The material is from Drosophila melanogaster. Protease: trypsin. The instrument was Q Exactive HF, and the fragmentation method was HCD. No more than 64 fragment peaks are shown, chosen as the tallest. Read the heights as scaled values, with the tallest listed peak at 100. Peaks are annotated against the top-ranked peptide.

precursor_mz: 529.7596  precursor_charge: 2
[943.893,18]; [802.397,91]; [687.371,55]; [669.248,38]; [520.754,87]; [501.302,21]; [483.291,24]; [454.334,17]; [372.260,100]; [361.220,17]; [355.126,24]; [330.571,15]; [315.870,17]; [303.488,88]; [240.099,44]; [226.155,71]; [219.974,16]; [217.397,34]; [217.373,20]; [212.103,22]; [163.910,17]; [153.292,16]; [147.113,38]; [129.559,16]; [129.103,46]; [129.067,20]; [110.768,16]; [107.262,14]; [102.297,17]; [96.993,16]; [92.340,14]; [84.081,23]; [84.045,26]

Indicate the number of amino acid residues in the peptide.
A total of 9 residues.

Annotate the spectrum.
y1 (147.113); y3 (372.260); y4 (501.302); y6 (687.371); y7 (802.397); y1-H2O (129.103); y4-H2O (483.291); b2-NH3 (240.099); b3-NH3 (355.126); b6-H2O (669.248); p-H2O 2+ (520.754); internal PK (226.155); immonium E-H2O (84.045); immonium K-NH3 (84.081)

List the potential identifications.
QQDGEEPKK
Certainty: near certain
Alternatives: none found

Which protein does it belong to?
Failed axon connections (fax, Q95RI5), residues 66 to 74.

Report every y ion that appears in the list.
y1, y3, y4, y6 and y7.

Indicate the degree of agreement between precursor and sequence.
Calc. m/z 529.7593, error +0.6 ppm.